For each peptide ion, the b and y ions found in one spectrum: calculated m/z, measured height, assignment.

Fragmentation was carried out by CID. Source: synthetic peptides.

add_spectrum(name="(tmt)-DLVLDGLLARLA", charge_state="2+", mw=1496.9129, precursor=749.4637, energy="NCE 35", mz_values=[345.1971, 359.2401, 414.7505, 430.2773, 458.2812, 471.2926, 543.3613, 557.3496, 577.3688, 648.3979, 656.4454, 670.4337, 704.9399, 713.4669, 785.4606, 828.4938, 842.4821, 941.5778, 955.5662, 1040.6462, 1068.6503, 1139.6874, 1153.7303], intensity_values=[11, 1, 1, 5, 10, 1, 2, 21, 4, 28, 12, 22, 69, 100, 72, 14, 6, 11, 5, 5, 3, 2, 7], annotation=["b1", "y3", "y8++", "y4", "b2", "y9++", "y5", "b3", "y11++", "b10++", "y6", "b4", "b11++", "y7", "b5", "y8", "b6", "y9", "b7", "y10", "b8", "b9", "y11"])

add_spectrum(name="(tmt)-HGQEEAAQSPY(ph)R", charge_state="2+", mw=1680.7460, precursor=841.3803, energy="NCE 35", mz_values=[367.2291, 424.2506, 515.2014, 540.7672, 552.3091, 584.2832, 602.2334, 681.3517, 754.3245, 801.3291, 810.3943, 872.3662, 881.4315, 952.4686, 1001.4088, 1080.5271, 1130.4514, 1167.5592, 1315.5315, 1507.6416], intensity_values=[7, 3, 9, 1, 8, 3, 14, 13, 3, 100, 23, 15, 10, 10, 2, 19, 2, 9, 12, 2], annotation=["b1", "b2", "y3", "b8++", "b3", "b9++", "y4", "b4", "b11++", "y6", "b5", "y7", "b6", "b7", "y8", "b8", "y9", "b9", "y11", "b11"])

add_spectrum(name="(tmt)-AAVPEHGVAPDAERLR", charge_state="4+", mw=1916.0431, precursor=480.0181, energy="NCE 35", mz_values=[175.1190, 222.6557, 288.2030, 322.6956, 372.2444, 407.5547, 417.7372, 428.7354, 444.3041, 446.2479, 464.2540, 471.3128, 495.7821, 513.7881, 531.3007, 539.6216, 542.2989, 543.9564, 568.3656, 581.6511, 610.8284, 637.3406, 644.3839, 672.8591, 675.3497, 697.4082, 723.8760, 737.3804], intensity_values=[2, 4, 1, 95, 4, 78, 39, 4, 3, 21, 11, 36, 12, 13, 19, 1, 100, 15, 1, 3, 23, 51, 1, 1, 3, 28, 5, 2], annotation=["y1", "y3++", "y2", "y5++", "b2", "y11+++", "b6++", "y7++", "y3", "b7++", "y8++", "b3", "b8++", "y9++", "b9++", "y15+++", "y10++", "b14+++", "b4", "b15+++", "y11++", "b11++", "y5", "b12++", "y12++", "b5", "y13++", "b13++"])

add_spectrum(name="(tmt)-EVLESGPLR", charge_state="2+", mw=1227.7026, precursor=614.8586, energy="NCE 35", mz_values=[175.1190, 288.2030, 329.6796, 359.2128, 385.2558, 386.2216, 442.2773, 458.2812, 529.3093, 571.3653, 658.3519, 700.4079, 771.4359, 787.4399, 844.4614, 870.5043, 941.5141, 1054.5981], intensity_values=[5, 1, 2, 35, 7, 2, 7, 29, 100, 35, 16, 90, 28, 17, 41, 42, 7, 24], annotation=["y1", "y2", "y6++", "b1", "y3", "y7++", "y4", "b2", "y5", "b3", "y6", "b4", "y7", "b5", "b6", "y8", "b7", "b8"])

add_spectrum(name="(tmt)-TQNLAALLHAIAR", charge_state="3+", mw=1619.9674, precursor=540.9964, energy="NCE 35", mz_values=[175.1190, 246.1561, 284.1717, 331.2179, 340.7137, 359.2401, 397.2558, 430.2773, 432.7743, 459.2765, 468.2929, 524.8349, 567.3362, 573.3194, 596.3560, 631.8746, 680.4202, 686.4034, 688.4166, 723.9351, 757.4406, 793.5043, 828.4777, 864.5414, 935.5785, 941.5618, 1054.6458], intensity_values=[3, 3, 29, 1, 13, 15, 10, 49, 15, 6, 7, 2, 100, 36, 18, 14, 48, 16, 11, 11, 17, 18, 51, 22, 10, 22, 16], annotation=["y1", "y2", "y5++", "b1", "y6++", "y3", "y7++", "y4", "y8++", "b2", "y9++", "y10++", "y5", "b3", "b9++", "b10++", "y6", "b4", "b11++", "b12++", "b5", "y7", "b6", "y8", "y9", "b7", "b8"])

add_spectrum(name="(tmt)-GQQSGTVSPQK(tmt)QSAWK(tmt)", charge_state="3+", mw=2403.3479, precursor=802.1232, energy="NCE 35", mz_values=[287.1917, 376.2757, 415.2502, 543.3088, 562.3550, 603.3740, 630.3409, 633.3922, 667.4033, 687.3623, 715.9296, 720.4242, 759.4457, 778.9435, 788.4100, 808.9799, 842.9728, 848.4828, 859.5037, 886.4888, 887.4784, 888.0144, 922.0073, 931.5305, 974.5104, 995.5598, 1015.0470, 1059.5890, 1071.5632, 1199.6218, 1205.7407, 1333.7992, 1430.8521, 1517.8840], intensity_values=[10, 33, 17, 25, 42, 29, 17, 27, 6, 15, 100, 69, 94, 38, 31, 6, 69, 27, 25, 50, 81, 37, 62, 54, 67, 15, 19, 10, 4, 12, 8, 2, 15, 8], annotation=["b1", "y1", "b2", "b3", "y2", "y6++", "b4", "y3", "y7++", "b5", "y8++", "y4", "y9++", "b11++", "b6", "y10++", "b12++", "y5", "y11++", "b13++", "b7", "y12++", "b14++", "y13++", "b8", "y14++", "b15++", "y15++", "b9", "b10", "y6", "y7", "y8", "y9"])

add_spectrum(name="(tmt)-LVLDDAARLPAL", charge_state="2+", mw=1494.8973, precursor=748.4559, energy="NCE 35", mz_values=[300.1918, 343.2543, 413.2758, 442.3227, 527.7982, 542.3217, 555.4067, 569.3770, 598.8636, 640.4141, 647.3900, 670.4337, 682.9086, 711.4512, 785.4606, 826.4781, 856.4977, 927.5349, 941.5051, 1054.5891, 1083.6360, 1153.6576, 1196.7201], intensity_values=[7, 26, 3, 26, 3, 46, 14, 5, 19, 4, 4, 63, 22, 100, 89, 62, 12, 8, 18, 27, 5, 30, 4], annotation=["y3", "b1", "y4", "b2", "y10++", "b8++", "b3", "y5", "b9++", "y6", "b10++", "b4", "b11++", "y7", "b5", "y8", "b6", "b7", "y9", "y10", "b8", "y11", "b9"])

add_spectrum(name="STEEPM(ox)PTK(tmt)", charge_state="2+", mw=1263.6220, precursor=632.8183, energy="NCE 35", mz_values=[318.1296, 361.2094, 376.2757, 409.7358, 447.1722, 474.2571, 477.3234, 538.7784, 544.2249, 574.3762, 589.3022, 691.2603, 721.4116, 818.4644, 889.3608, 947.5070], intensity_values=[2, 3, 8, 100, 16, 7, 2, 4, 1, 51, 2, 15, 2, 45, 3, 1], annotation=["b3", "y4++", "y1", "y5++", "b4", "y6++", "y2", "y7++", "b5", "y3", "y8++", "b6", "y4", "y5", "b8", "y6"])

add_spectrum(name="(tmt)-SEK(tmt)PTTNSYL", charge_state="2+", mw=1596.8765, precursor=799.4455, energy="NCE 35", mz_values=[317.2022, 446.2448, 496.2402, 501.3052, 551.8290, 608.8505, 652.3665, 698.3356, 733.8982, 803.5027, 900.5555, 1001.6031, 1102.6509, 1152.6462, 1216.6937, 1281.6888, 1303.7258], intensity_values=[5, 19, 1, 14, 18, 100, 96, 2, 56, 31, 1, 6, 5, 19, 4, 5, 2], annotation=["b1", "b2", "y4", "b5++", "b6++", "b7++", "b8++", "y6", "b9++", "b3", "b4", "b5", "b6", "y8", "b7", "y9", "b8"])

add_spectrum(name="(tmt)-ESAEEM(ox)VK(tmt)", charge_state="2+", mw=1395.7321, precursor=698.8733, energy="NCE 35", mz_values=[359.2128, 376.2757, 446.2448, 475.3441, 517.2819, 519.7706, 622.3796, 646.3245, 751.4221, 775.3671, 880.4647, 922.4025, 951.5018, 1021.4709, 1038.5339], intensity_values=[64, 100, 20, 29, 23, 4, 72, 94, 57, 96, 21, 31, 28, 53, 48], annotation=["b1", "y1", "b2", "y2", "b3", "y7++", "y3", "b4", "y4", "b5", "y5", "b6", "y6", "b7", "y7"])

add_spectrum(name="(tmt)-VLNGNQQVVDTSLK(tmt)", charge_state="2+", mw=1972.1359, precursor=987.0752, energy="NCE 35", mz_values=[329.2386, 376.2757, 442.3227, 489.3598, 556.3656, 576.3918, 613.3871, 677.4395, 727.4300, 792.4664, 822.9595, 855.4886, 891.5349, 990.6033, 1082.6156, 1118.6619, 1181.6840, 1246.7205, 1296.7109, 1360.7633, 1397.7587, 1417.7848, 1484.7906, 1531.8278, 1597.8748, 1644.9119], intensity_values=[13, 22, 12, 9, 17, 14, 6, 100, 14, 35, 1, 20, 37, 4, 30, 10, 22, 6, 68, 4, 6, 13, 5, 13, 7, 13], annotation=["b1", "y1", "b2", "y2", "b3", "y3", "b4", "y4", "b5", "y5", "y13++", "b6", "y6", "y7", "b8", "y8", "b9", "y9", "b10", "y10", "b11", "y11", "b12", "y12", "b13", "y13"])

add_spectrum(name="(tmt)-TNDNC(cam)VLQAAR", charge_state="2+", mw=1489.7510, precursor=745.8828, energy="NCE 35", mz_values=[317.1932, 331.2179, 445.2608, 558.3358, 560.2878, 657.4042, 674.3307, 817.4349, 834.3613, 931.4778, 933.4297, 1046.5138, 1160.5477, 1174.5724, 1245.6095, 1316.6466], intensity_values=[3, 5, 9, 8, 87, 5, 6, 6, 13, 100, 29, 25, 15, 10, 7, 13], annotation=["y3", "b1", "b2", "y5", "b3", "y6", "b4", "y7", "b5", "y8", "b6", "b7", "y10", "b8", "b9", "b10"])

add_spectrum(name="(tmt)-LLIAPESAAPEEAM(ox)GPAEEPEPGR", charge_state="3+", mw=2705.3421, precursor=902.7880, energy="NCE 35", mz_values=[329.1932, 343.2543, 442.7090, 456.3383, 458.2358, 491.2354, 519.7462, 555.2885, 569.4224, 593.2639, 628.7824, 640.4595, 684.3311, 693.3037, 737.5123, 757.8250, 806.3514, 813.3737, 841.8699, 866.5549, 877.3885, 884.4108, 920.9045, 953.5869, 981.4636, 985.4258, 1024.6240, 1033.9521, 1038.4851, 1069.4708, 1095.6611, 1126.0128, 1182.5548, 1185.5205, 1192.7139, 1256.5576, 1321.7565, 1385.6002, 1450.7991, 1514.6428, 1521.8362, 1611.6956, 1668.8716, 1725.8931], intensity_values=[18, 4, 1, 5, 3, 2, 2, 54, 17, 3, 3, 36, 48, 4, 4, 4, 67, 11, 7, 12, 3, 17, 2, 5, 17, 1, 19, 3, 28, 2, 100, 2, 2, 8, 2, 5, 5, 2, 6, 2, 7, 8, 9, 4], annotation=["y3", "b1", "y8++", "b2", "y4", "y9++", "y10++", "y5", "b3", "y11++", "y12++", "b4", "y6", "y13++", "b5", "y14++", "y15++", "y7", "y16++", "b6", "y17++", "y8", "y18++", "b7", "y9", "y19++", "b8", "y20++", "y10", "y21++", "b9", "y22++", "y23++", "y11", "b10", "y12", "b11", "y13", "b12", "y14", "b13", "y15", "b14", "b15"])